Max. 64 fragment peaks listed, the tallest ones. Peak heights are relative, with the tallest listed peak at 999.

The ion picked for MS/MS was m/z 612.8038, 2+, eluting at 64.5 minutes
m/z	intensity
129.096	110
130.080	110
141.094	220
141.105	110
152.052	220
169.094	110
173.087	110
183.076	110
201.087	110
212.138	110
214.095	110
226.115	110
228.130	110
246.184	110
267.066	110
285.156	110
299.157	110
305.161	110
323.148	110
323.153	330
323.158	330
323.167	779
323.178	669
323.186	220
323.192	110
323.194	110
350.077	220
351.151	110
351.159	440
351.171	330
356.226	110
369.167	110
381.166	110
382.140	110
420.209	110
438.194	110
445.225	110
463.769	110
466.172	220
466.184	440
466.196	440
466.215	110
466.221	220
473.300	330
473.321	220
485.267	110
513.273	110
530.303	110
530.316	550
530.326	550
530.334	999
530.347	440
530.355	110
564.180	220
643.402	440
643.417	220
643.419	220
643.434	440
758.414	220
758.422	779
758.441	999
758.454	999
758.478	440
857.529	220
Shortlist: {"EAS(+79.97)VDLGGGLVK": "high, 99%"}
Formula: C49H86N13O21P | Precursor error: +10.7 ppm | Cleavages seen: 6 of 11 | Protein: PHD-type domain-containing protein (CHLRE_16g694208v5, A0A2K3CSE1) | Position in protein: 2517-2528 | Observed mass: 1223.593 Da | Order not shown by the fragments: E1-A2, S3-V4, G8-L10, V11-K12
Annotated peaks: 246.18 (y2); 473.30 (y5); 530.33 (y6); 643.42 (y7); 758.44 (y8); 201.09 (b2); 463.77 (y10-H3PO4++); 183.08 (b2-H2O); 350.08 (b3-H2O); 564.18 (b5-H2O)

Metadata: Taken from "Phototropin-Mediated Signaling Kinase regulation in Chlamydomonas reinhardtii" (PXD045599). The sample derives from Chlamydomonas reinhardtii. Digestion enzyme: trypsin. These spectra were measured on TripleTOF 5600.